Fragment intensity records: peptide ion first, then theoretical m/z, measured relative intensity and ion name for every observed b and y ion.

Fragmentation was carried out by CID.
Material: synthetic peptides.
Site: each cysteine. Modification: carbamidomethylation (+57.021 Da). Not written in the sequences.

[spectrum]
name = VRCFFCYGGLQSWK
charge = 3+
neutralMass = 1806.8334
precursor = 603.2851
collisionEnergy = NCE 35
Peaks
274.645  20 = y(4)²⁺
331.187  50 = y(5)²⁺
333.192  80 = y(2)
355.676  80 = b(5)²⁺
359.698  50 = y(6)²⁺
388.208  130 = y(7)²⁺
416.207  20 = b(3)
420.224  310 = y(3)
435.691  590 = b(6)²⁺
469.740  410 = y(8)²⁺
517.223  850 = b(7)²⁺
545.734  570 = b(8)²⁺
548.283  350 = y(4)
549.755  320 = y(9)²⁺
563.276  120 = b(4)
574.244  190 = b(9)²⁺
623.290  80 = y(10)²⁺
630.786  300 = b(10)²⁺
661.367  120 = y(5)
694.816  380 = b(11)²⁺
710.344  190 = b(5)
718.388  520 = y(6)
738.332  130 = b(12)²⁺
775.410  1000 = y(7)
776.839  450 = y(12)²⁺
831.371  270 = b(13)²⁺
870.375  220 = b(6)
938.473  510 = y(8)
1033.438  90 = b(7)
1090.460  20 = b(8)
1098.504  90 = y(9)
1147.481  20 = b(9)

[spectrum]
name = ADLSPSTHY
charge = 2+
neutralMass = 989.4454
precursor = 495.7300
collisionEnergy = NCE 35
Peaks
187.071  50 = b(2)
300.155  110 = b(3)
302.640  60 = y(5)²⁺
387.187  330 = b(4)
402.698  210 = y(7)²⁺
420.188  10 = y(3)
460.211  30 = y(8)²⁺
484.240  30 = b(5)
507.220  20 = y(4)
604.273  1000 = y(5)
691.305  470 = y(6)
804.389  200 = y(7)
809.379  20 = b(8)

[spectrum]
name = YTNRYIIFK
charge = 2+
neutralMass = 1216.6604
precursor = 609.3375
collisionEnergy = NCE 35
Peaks
294.181  340 = y(2)
406.208  20 = b(6)²⁺
407.265  140 = y(3)
462.751  20 = b(7)²⁺
477.282  30 = y(7)²⁺
520.349  30 = y(4)
527.806  60 = y(8)²⁺
535.262  50 = b(4)
536.285  20 = b(8)²⁺
683.413  30 = y(5)
698.326  60 = b(5)
811.410  370 = b(6)
924.494  1000 = b(7)
953.557  40 = y(7)
1054.604  30 = y(8)
1071.562  430 = b(8)

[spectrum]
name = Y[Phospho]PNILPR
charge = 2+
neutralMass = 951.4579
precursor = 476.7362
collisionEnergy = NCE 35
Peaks
175.119  30 = y(1)
272.172  380 = y(2)
306.695  50 = y(5)²⁺
341.090  230 = b(2)
355.221  100 = y(6)²⁺
385.256  1000 = y(3)
455.133  50 = b(3)
498.340  100 = y(4)
568.217  500 = b(4)
612.383  280 = y(5)
681.301  270 = b(5)
709.436  10 = y(6)
778.354  20 = b(6)

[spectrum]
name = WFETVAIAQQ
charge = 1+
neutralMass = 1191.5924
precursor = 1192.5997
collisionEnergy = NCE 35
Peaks
459.256  125 = y(4)
463.198  125 = b(3)
530.293  268 = y(5)
564.245  54 = b(4)
629.362  71 = y(6)
663.314  71 = b(5)
730.409  214 = y(7)
734.351  375 = b(6)
847.435  1000 = b(7)
859.452  54 = y(8)
918.472  875 = b(8)
1046.531  964 = b(9)

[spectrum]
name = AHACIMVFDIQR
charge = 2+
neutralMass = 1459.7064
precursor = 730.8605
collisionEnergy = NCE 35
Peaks
209.103  119 = b(2)
280.140  149 = b(3)
303.178  60 = y(2)
342.651  60 = b(6)²⁺
416.262  254 = y(3)
440.171  179 = b(4)
523.233  90 = b(9)²⁺
531.289  149 = y(4)
553.255  313 = b(5)
579.775  60 = b(10)²⁺
591.294  30 = y(9)²⁺
626.812  209 = y(10)²⁺
643.805  104 = b(11)²⁺
678.357  492 = y(5)
684.296  269 = b(6)
695.342  313 = y(11)²⁺
777.425  358 = y(6)
783.364  328 = b(7)
908.466  642 = y(7)
930.432  149 = b(8)
1021.550  418 = y(8)
1045.459  239 = b(9)
1158.543  75 = b(10)
1181.581  463 = y(9)
1252.618  1000 = y(10)
1286.602  75 = b(11)

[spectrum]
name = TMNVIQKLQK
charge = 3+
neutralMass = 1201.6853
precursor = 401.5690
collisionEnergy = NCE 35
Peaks
233.095  90 = b(2)
379.250  60 = y(6)²⁺
388.255  20 = y(3)
428.784  70 = y(7)²⁺
446.207  20 = b(4)
485.806  1000 = y(8)²⁺
516.350  20 = y(4)
528.797  10 = b(9)²⁺
551.326  220 = y(9)²⁺
644.409  30 = y(5)
757.493  40 = y(6)

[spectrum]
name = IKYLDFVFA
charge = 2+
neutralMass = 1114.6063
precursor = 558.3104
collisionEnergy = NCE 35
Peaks
237.123  410 = y(2)
242.186  70 = b(2)
317.184  10 = b(5)²⁺
336.192  80 = y(3)
405.250  40 = b(3)
440.252  50 = b(7)²⁺
483.260  130 = y(4)
501.768  50 = y(8)²⁺
513.787  910 = b(8)²⁺
518.334  340 = b(4)
598.287  190 = y(5)
633.361  230 = b(5)
711.371  340 = y(6)
780.429  270 = b(6)
874.435  180 = y(7)
879.497  1000 = b(7)
1002.529  30 = y(8)
1026.566  100 = b(8)

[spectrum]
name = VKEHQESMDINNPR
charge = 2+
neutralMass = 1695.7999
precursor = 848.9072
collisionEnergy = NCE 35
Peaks
272.172  130 = y(2)
357.213  70 = b(3)
386.215  90 = y(3)
430.208  10 = y(7)²⁺
494.272  190 = b(4)
500.258  280 = y(4)
613.342  1000 = y(5)
622.331  140 = b(5)
670.804  730 = y(11)²⁺
713.325  20 = b(12)²⁺
728.369  460 = y(6)
735.326  280 = y(12)²⁺
751.373  310 = b(6)
799.373  360 = y(13)²⁺
838.405  40 = b(7)
859.409  180 = y(7)
946.441  930 = y(8)
969.446  130 = b(8)
1075.484  770 = y(9)
1084.473  700 = b(9)
1197.557  190 = b(10)
1203.542  600 = y(10)
1311.600  110 = b(11)
1340.601  300 = y(11)
1425.643  240 = b(12)
1469.644  140 = y(12)

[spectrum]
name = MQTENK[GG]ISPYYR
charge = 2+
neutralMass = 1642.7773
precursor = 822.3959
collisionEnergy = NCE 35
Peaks
260.106  20 = b(2)
338.182  40 = y(2)
361.154  20 = b(3)
480.234  40 = b(7)²⁺
490.197  20 = b(4)
501.246  40 = y(3)
520.780  10 = y(7)²⁺
577.801  30 = y(8)²⁺
598.298  760 = y(4)
604.240  30 = b(5)
642.323  30 = y(9)²⁺
653.808  30 = b(10)²⁺
685.330  1000 = y(5)
692.846  300 = y(10)²⁺
756.876  140 = y(11)²⁺
798.414  340 = y(6)
846.377  120 = b(6)
959.461  380 = b(7)
1040.552  100 = y(7)
1046.494  300 = b(8)
1154.595  180 = y(8)
1283.638  90 = y(9)
1306.610  50 = b(10)
1384.686  160 = y(10)
1469.673  50 = b(11)

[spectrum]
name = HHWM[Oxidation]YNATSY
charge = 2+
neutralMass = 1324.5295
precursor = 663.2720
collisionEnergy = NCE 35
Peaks
269.113  633 = y(2)
275.125  245 = b(2)
370.161  224 = y(3)
441.198  82 = y(4)
443.177  326 = b(6)²⁺
461.204  82 = b(3)
478.695  837 = b(7)²⁺
529.219  796 = b(8)²⁺
555.241  755 = y(5)
572.735  1000 = b(9)²⁺
608.240  286 = b(4)
718.304  143 = y(6)
771.303  245 = b(5)
865.340  41 = y(7)
885.346  367 = b(6)
956.383  939 = b(7)
1051.419  143 = y(8)
1057.431  877 = b(8)
1144.463  61 = b(9)